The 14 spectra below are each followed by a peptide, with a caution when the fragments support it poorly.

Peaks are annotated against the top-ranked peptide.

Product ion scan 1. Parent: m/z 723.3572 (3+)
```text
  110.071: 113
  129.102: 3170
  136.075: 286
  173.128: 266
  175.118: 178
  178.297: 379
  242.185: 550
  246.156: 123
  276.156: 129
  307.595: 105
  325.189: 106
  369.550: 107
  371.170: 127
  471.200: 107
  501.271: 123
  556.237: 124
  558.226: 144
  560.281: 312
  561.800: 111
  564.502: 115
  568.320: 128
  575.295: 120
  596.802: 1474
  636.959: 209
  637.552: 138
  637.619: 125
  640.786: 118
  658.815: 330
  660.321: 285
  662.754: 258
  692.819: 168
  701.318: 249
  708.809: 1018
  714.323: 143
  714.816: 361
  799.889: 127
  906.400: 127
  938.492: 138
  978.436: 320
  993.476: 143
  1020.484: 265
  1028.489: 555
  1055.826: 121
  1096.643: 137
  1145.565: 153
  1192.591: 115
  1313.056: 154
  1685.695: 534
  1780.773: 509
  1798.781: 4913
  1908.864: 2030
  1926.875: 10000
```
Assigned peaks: 906.400 (y7); 1685.695 (y13); 1798.781 (y14 +L); 1926.875 (y15 +K); 242.185 (b2 +LK); 575.295 (b9++); 129.102 (y1-H2O); 1780.773 (y14-H2O); 1908.864 (y15-H2O)
Peptide candidates:
#1 LKKLEEEQIILEDQNC[Carbamidomethyl]K with a calcium ion in place of two protons (+37.947 Da) (unlocalised): 0.40

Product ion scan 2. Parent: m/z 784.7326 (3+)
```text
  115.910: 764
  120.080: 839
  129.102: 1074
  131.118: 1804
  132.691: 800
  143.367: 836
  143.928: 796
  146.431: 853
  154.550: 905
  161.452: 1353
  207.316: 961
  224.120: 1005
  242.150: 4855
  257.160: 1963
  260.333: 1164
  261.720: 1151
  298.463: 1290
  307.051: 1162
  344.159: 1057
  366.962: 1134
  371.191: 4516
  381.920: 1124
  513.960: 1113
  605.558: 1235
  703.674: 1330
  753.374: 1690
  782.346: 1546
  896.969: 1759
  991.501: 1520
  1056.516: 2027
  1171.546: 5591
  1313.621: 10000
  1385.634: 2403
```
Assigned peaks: 753.374 (y5); 1171.546 (y9); 1385.634 (y11 +DV); 991.501 (y16++); 242.150 (b2 +IQ); 371.191 (b3 +E); 129.102 (y1-H2O)
Peptide candidates:
#1 IQEIIEQLDVTTSEYEK[Carbamidomethyl]EK: 0.20
#2 IQEIIEQLDVTTSEYE[Carbamidomethyl]KEK: 0.10
#3 IQEIIEQLDVTTSEYEKE[Carbamidomethyl]K: 0.10
Same sequence; the site is what is uncertain.

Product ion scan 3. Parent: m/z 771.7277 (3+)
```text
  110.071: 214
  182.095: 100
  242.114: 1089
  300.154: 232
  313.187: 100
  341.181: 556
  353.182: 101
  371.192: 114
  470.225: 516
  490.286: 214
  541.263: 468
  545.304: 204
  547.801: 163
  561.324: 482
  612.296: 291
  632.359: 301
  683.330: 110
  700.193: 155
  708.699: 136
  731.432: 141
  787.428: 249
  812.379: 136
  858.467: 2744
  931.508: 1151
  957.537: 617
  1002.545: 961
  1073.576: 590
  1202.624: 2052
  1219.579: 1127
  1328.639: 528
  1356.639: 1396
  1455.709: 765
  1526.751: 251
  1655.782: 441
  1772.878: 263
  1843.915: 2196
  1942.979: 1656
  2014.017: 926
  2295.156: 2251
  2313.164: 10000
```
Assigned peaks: 545.304 (y5); 787.428 (y7 +EL); 858.467 (y8 +A); 957.537 (y9 +V); 547.801 (y10++ +H); 1772.878 (y16); 1843.915 (y17 +A); 1942.979 (y18 +V); 2014.017 (y19 +A); 300.154 (b3 +EGL); 371.192 (b4 +A); 1219.579 (b12); 1356.639 (b13 +H); 1455.709 (b14 +V); 1526.751 (b15 +A); 1655.782 (b16 +E); 353.182 (b4-H2O); 1328.639 (a13); 2313.164 (parent); 110.071 (imm(H))
Peptide candidates:
#1 EGLAVAEEALVDHVAELTATPR with a sodium ion in place of a proton (+21.982 Da) (unlocalised): 0.40

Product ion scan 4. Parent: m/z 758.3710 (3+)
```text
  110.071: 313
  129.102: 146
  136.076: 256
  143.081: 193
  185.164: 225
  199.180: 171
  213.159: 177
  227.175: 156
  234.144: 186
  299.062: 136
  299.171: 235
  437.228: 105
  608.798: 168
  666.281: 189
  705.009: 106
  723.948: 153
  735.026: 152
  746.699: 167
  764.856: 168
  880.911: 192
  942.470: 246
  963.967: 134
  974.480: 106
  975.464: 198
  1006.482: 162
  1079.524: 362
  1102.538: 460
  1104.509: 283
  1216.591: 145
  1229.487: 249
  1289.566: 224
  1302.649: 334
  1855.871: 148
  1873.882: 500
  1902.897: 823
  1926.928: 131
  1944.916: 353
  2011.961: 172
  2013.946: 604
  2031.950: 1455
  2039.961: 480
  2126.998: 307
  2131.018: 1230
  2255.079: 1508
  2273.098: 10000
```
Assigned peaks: 234.144 (y2 +SK); 1873.882 (y17); 1944.916 (y18 +A); 2031.950 (y19 +S); 2131.018 (y20 +V); 143.081 (b2 +AA); 764.856 (b15++); 1902.897 (b19); 2039.961 (b20 +H); 2126.998 (b21 +S); 129.102 (y1-H2O); 1855.871 (y17-H2O); 963.967 (y18-H2O++); 2013.946 (y19-H2O); 2011.961 (a20); 2273.098 (parent); 299.171 (GLQ internal); 110.071 (imm(H))
Peptide candidates:
#1 AAVSALLEQHGLQGDVAFGHSK, carrying a calcium ion in place of two protons (+37.947 Da) at an undetermined site: 0.40

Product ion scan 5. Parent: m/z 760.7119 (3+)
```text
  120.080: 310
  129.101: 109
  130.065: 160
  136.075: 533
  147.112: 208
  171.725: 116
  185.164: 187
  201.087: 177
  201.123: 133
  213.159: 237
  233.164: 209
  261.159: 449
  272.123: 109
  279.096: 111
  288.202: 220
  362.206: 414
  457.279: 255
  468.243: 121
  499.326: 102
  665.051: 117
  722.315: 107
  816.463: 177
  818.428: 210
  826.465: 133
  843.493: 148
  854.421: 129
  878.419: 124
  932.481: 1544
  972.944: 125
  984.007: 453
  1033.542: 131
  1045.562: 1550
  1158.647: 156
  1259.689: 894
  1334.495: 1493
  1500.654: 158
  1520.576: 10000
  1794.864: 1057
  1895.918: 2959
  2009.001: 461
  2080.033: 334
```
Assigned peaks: 147.112 (y1 +K); 843.493 (y7); 854.421 (y15++); 1794.864 (y16 +S); 1895.918 (y17 +T); 2009.001 (y18 +L); 2080.033 (y19 +A); 201.087 (b2 +EA); 272.123 (b3 +A); 129.101 (y1-H2O); 826.465 (y7-NH3); 468.243 (b5-H2O)
Peptide candidates:
#1 EAALTSEEVGADLEQVEVLQK with a sodium ion in place of a proton (+21.982 Da); the site is not settled: 0.40

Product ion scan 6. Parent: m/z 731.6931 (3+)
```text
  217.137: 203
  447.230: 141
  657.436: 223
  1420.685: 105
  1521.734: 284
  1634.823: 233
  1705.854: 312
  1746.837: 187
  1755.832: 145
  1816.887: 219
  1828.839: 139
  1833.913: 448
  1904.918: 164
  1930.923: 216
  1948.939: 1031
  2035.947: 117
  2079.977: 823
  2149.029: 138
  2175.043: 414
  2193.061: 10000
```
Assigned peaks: 447.230 (y5); 1420.685 (y15); 1521.734 (y16 +T); 1634.823 (y17 +I); 1705.854 (y18 +A); 1833.913 (y19 +Q); 1948.939 (y20 +D); 2079.977 (y21 +M); 1746.837 (b17); 1816.887 (y19-NH3); 217.137 (a2); 2193.061 (parent)
Peptide candidates:
#1 IMDQAITVGAPVIGLNDSGGAR with a calcium ion in place of two protons (+37.947 Da); the site is not settled: 0.40

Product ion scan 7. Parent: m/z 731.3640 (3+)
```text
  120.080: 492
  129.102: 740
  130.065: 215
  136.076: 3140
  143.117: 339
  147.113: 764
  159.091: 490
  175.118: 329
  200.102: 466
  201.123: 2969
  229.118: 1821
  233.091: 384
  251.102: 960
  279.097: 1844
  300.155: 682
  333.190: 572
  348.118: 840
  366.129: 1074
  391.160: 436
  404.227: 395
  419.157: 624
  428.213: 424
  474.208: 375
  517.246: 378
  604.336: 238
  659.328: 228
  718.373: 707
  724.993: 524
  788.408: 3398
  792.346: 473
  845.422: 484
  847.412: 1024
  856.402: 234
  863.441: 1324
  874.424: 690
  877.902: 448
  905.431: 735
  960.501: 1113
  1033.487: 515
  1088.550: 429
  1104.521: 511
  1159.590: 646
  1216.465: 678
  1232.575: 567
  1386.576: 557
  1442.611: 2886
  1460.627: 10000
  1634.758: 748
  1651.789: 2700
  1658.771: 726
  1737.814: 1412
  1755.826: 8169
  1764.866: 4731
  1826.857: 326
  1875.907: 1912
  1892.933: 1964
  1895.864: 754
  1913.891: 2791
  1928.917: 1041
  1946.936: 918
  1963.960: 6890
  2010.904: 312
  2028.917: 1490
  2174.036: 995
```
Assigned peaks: 147.113 (y1 +K); 718.373 (y6); 847.412 (y7 +E); 960.501 (y8 +L); 1088.550 (y9 +Q); 1159.590 (y10 +A); 1651.789 (y14); 1764.866 (y15 +I); 1892.933 (y16 +Q); 1963.960 (y17 +A); 229.118 (b2 +DL); 300.155 (b3 +A); 428.213 (b4 +Q); 792.346 (b7 +IND[Cation:Na]); 905.431 (b8 +L); 1033.487 (b9 +Q); 1104.521 (b10 +A); 1232.575 (b11 +Q); 129.102 (y1-H2O); 1634.758 (y14-NH3); 874.424 (y15-NH3++); 1875.907 (y16-NH3); 1946.936 (y17-NH3); 2028.917 (b18-NH3); 201.123 (a2); 200.102 (AQ internal)
Peptide candidates:
#1 DLAQINDLQAQLEEANKEK with a sodium ion in place of a proton (+21.982 Da) (unlocalised): 0.90

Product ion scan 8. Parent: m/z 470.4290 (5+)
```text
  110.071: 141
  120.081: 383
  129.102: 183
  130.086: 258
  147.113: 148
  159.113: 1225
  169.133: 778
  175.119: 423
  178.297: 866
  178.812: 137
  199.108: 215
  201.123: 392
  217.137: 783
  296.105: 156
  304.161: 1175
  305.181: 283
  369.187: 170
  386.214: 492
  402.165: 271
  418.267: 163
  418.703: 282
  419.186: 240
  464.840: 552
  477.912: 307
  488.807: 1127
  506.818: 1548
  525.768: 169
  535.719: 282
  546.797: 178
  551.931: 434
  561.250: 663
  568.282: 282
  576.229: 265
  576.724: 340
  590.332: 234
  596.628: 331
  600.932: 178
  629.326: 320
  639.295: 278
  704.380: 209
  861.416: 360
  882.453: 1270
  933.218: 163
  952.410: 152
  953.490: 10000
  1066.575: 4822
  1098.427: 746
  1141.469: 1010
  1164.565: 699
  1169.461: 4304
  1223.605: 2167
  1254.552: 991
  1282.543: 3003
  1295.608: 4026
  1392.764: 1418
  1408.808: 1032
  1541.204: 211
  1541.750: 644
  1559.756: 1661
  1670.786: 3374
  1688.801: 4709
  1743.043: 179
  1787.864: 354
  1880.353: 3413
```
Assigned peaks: 175.119 (y1 +R); 386.214 (y3 +NP); 882.453 (y7); 953.490 (y8 +A); 1066.575 (y9 +I); 590.332 (y10++ +I); 1392.764 (y13 +AAA); 1559.756 (y14 +E[Cation:Ca]); 1688.801 (y15 +E); 1787.864 (y16 +V); 596.628 (y16+++); 561.250 (b5); 1098.427 (b10); 1169.461 (b11 +A); 1282.543 (b12 +I); 369.187 (y3-NH3); 1541.750 (y14-H2O); 1670.786 (y15-H2O); 199.108 (b2-NH3); 576.229 (b11-H2O++); 576.724 (b11-NH3++); 1141.469 (a11); 1254.552 (a12)
Peptide candidates:
#1 KSESEVEEAAAIIAQRPDNPR, carrying a calcium ion in place of two protons (+37.947 Da) at an undetermined site: 0.90

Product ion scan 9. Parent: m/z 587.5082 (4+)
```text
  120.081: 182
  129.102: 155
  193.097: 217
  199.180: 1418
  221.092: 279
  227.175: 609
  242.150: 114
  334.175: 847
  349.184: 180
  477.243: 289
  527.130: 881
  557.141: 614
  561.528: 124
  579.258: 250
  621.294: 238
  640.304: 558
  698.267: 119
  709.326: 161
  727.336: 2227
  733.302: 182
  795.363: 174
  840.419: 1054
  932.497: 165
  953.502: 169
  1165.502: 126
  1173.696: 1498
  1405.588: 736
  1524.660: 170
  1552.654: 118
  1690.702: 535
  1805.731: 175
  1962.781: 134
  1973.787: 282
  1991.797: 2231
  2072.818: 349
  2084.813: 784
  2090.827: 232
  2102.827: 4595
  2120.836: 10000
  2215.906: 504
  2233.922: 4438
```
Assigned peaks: 349.184 (y3 +SSR); 477.243 (y4 +Q); 621.294 (y6 +GS); 795.363 (y8 +SS); 579.258 (y11++ +SQF); 1805.731 (y17); 1991.797 (y19 +GE); 2120.836 (y20 +E); 2233.922 (y21 +L); 227.175 (b2 +LL); 1405.588 (b13); 1552.654 (b14 +F); 1973.787 (y19-H2O); 2102.827 (y20-H2O); 2215.906 (y21-H2O); 199.180 (a2); 1524.660 (a14); 120.081 (imm(F))
Peptide candidates:
#1 LLEGEDAHLSSSQFSSGSQSSR plus a calcium ion in place of two protons (+37.947 Da), site not determined: 0.40

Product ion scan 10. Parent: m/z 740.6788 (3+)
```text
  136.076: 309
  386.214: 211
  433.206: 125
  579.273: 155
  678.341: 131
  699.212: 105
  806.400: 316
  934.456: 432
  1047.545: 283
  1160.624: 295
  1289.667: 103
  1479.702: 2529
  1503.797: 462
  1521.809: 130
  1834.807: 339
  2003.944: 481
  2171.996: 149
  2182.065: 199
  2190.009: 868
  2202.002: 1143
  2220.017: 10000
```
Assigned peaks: 386.214 (y3 +NPR); 1521.809 (y14); 2003.944 (y18); 699.212 (b6); 1834.807 (b17); 1503.797 (y14-H2O); 2220.017 (parent)
Peptide candidates:
#1 SESEVEEAAAIIAQRPDNPR + a calcium ion in place of two protons (+37.947 Da) (site open): 0.40

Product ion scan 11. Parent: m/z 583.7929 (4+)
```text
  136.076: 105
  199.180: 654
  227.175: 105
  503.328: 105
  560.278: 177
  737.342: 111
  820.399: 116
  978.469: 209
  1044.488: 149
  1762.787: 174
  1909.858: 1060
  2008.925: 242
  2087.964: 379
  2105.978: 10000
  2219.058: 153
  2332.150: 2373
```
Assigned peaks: 503.328 (y4); 1762.787 (y15); 1909.858 (y16 +F); 2008.925 (y17 +V); 2105.978 (y18 +P); 2219.058 (y19 +L); 227.175 (b2 +IL); 2087.964 (y18-H2O); 1044.488 (y18-H2O++); 199.180 (a2); 2332.150 (parent)
Peptide candidates:
#1 ILPVFDEPPNPTNVEESLKR and a calcium ion in place of two protons (+37.947 Da), position not fixed by the fragments: 0.40

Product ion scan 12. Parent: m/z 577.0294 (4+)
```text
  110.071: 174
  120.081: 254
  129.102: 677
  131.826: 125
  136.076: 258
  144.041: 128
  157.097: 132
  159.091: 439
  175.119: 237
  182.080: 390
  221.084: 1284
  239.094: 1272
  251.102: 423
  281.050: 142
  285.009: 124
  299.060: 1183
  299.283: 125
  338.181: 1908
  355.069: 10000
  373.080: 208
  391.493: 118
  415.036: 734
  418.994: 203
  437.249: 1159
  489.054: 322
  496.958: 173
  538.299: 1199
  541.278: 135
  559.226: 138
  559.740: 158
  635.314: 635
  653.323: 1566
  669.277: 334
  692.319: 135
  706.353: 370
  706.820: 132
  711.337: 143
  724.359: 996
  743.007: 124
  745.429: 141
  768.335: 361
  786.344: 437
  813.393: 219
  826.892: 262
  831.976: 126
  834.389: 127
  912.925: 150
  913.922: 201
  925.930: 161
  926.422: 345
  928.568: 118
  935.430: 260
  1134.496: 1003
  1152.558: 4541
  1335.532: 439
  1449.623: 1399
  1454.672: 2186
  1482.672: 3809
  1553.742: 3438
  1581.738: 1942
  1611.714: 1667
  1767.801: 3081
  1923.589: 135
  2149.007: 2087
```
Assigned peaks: 175.119 (y1 +R); 338.181 (y2 +Y); 437.249 (y3 +V); 538.299 (y4 +T); 653.323 (y5 +D); 724.359 (y6 +A); 2149.007 (y18); 157.097 (b2 +GV); 1482.672 (b13); 1581.738 (b14 +V); 826.892 (b15++ +A); 1767.801 (b16 +D); 635.314 (y5-H2O); 706.353 (y6-H2O); 925.930 (b17-H2O++); 129.102 (a2); 1454.672 (a13); 1553.742 (a14); 110.071 (imm(H)); 120.081 (imm(F)); 136.076 (imm(Y))
Peptide candidates:
#1 GVSFYEVPPHLFAVADTVYR, carrying a calcium ion in place of two protons (+37.947 Da) at an undetermined site: 0.40

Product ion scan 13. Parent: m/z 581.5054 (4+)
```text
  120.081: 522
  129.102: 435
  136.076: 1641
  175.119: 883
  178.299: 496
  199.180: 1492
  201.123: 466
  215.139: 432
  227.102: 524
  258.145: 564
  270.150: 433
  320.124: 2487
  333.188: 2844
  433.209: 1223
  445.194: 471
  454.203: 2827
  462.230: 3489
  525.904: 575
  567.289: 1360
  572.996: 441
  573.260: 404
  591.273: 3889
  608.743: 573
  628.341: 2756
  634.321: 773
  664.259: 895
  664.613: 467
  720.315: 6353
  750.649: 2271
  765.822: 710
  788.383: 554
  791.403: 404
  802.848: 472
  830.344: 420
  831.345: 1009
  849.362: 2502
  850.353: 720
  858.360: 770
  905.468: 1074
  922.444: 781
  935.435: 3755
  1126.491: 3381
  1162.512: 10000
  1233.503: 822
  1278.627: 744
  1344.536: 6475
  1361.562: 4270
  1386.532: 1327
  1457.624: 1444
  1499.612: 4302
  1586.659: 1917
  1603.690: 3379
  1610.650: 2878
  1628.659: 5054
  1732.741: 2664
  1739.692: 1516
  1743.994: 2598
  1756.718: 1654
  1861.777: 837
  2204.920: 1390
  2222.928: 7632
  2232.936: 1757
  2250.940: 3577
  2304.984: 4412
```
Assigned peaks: 175.119 (y1 +R); 333.188 (y3 +SA); 462.230 (y4 +E); 591.273 (y5 +E); 1732.741 (b17); 1861.777 (b18 +E); 573.260 (y5-H2O); 1628.659 (b16-NH3)
Peptide candidates:
#1 DDDDINDVASMAGVNLSEESAR: 0.35
#2 AAQLPDMPLEELGQQVDC[Carbamidomethyl]DR + a calcium ion in place of two protons (+37.947 Da) (site open): 0.05
More than one peptide fits the precursor and some of the fragments.

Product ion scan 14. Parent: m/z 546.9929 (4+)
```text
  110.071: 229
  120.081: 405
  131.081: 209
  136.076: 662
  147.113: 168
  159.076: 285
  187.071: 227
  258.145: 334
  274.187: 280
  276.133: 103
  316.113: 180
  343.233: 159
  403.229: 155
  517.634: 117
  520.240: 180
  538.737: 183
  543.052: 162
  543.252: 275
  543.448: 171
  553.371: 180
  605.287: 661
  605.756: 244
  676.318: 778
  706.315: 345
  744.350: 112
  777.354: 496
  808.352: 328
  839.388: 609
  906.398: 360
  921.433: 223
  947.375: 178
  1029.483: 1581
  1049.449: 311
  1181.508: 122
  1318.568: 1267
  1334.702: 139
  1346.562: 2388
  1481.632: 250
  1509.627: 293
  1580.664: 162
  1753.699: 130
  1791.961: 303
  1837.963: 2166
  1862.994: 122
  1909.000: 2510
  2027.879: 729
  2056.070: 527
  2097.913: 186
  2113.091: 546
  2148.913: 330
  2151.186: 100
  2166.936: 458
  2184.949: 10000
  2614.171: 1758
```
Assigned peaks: 274.187 (y2 +VR); 403.229 (y3 +E); 605.287 (y5 +SD); 676.318 (y6 +A); 839.388 (y7 +Y); 2097.913 (y20); 159.076 (b2 +SA); 1346.562 (b14); 1509.627 (b15 +Y); 1580.664 (b16 +A); 947.375 (b19-H2O++); 131.081 (a2); 1318.568 (a14); 1481.632 (a15); 2184.949 (parent); 110.071 (imm(H)); 136.076 (imm(Y))
Peptide candidates:
#1 SADESGQALLAAGHYASDEVR and a calcium ion in place of two protons (+37.947 Da), position not fixed by the fragments: 0.40

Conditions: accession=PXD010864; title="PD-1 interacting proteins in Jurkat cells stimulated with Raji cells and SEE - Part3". The biological material was derived from Homo sapiens. Jurkat-Raji cell pellets lysed in n-dodecyl-beta-maltoside buffer; PD-1-OST complexes purified on Strep-Tactin Sepharose and eluted with D-biotin; trypsin digestion; Orbitrap Fusion Lumos DDA with HCD for spectral library, quantification by SWATH-MS. Protease: trypsin. Which instrument? Orbitrap Fusion Lumos. Fragment peaks have been charge-reduced to 1+ wherever their charge could be determined.